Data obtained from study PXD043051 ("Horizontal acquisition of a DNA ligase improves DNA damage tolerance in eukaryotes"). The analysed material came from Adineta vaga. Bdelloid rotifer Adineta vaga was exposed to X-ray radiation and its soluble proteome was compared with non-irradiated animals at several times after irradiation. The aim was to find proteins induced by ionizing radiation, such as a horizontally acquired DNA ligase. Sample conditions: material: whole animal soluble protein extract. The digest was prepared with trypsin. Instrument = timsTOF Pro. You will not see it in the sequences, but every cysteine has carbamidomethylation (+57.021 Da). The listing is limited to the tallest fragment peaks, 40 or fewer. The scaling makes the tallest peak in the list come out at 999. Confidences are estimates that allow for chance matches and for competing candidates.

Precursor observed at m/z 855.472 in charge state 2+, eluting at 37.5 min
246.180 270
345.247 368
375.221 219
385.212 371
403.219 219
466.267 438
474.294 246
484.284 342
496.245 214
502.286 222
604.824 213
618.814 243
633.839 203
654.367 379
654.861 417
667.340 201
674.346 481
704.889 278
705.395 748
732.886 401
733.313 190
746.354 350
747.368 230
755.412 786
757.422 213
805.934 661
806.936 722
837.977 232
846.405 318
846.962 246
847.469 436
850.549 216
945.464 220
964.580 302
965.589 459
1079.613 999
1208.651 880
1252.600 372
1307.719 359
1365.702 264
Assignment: ITTSVEDNKYTIVVK (very high)
Formula: C76H128N18O26
Monoisotopic mass: 1708.9247 Da
Share of listed intensity explained: 55%
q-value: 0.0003
Order not fixed by the main ion series: I1-S4, K9-T11, V14-K15
Interpreted peaks: 246.180 -> y2, 345.247 -> y3, 375.221 -> a4, 385.212 -> b4-H2O, 403.219 -> b4, 474.294 -> a5, 484.284 -> b5-H2O, 502.286 -> b5, 604.824 -> y10++, 654.367 -> y11++, 674.346 -> b12-H2O++, 732.886 -> b13++, 746.354 -> b7, 846.962 -> parent-NH3++, 847.469 -> parent-NH3++ iso1, 850.549 -> y7, 964.580 -> y8, 1079.613 -> y9, 1208.651 -> y10, 1252.600 -> b11, 1307.719 -> y11, 1365.702 -> b12